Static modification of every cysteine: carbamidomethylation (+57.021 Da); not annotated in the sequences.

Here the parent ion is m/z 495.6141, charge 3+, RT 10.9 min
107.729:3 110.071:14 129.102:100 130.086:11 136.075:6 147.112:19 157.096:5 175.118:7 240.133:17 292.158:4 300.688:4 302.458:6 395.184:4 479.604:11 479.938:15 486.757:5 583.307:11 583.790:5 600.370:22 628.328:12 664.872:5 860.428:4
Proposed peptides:
1. GVEKVDEKPEVKK [0.90]
Mods: none
Elemental formula: C65H113N17O22
Monoisotopic mass: 1483.8246 Da
Precursor error: -2.8 ppm
Explained intensity: 61%
Bonds covered: 4 of 12
Protein match: Serpin domain-containing protein (A0A7M7QHV4)
Taxon: Nasonia vitripennis
Precursor neutral mass: 1483.820 Da
Interpreted peaks:
- 129.102: a(2)
- 600.370: y(5)
- 147.112: y(1)
- 628.328: b(6)
- 130.086: y(1)-17
- 664.872: y(11)(2+)
- 157.096: b(2)
- 300.688: y(5)(2+)

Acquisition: The sample was prepared from Nasonia vitripennis. The proteins were cleaved with trypsin. The experiment used Q Exactive HF as its mass spectrometer.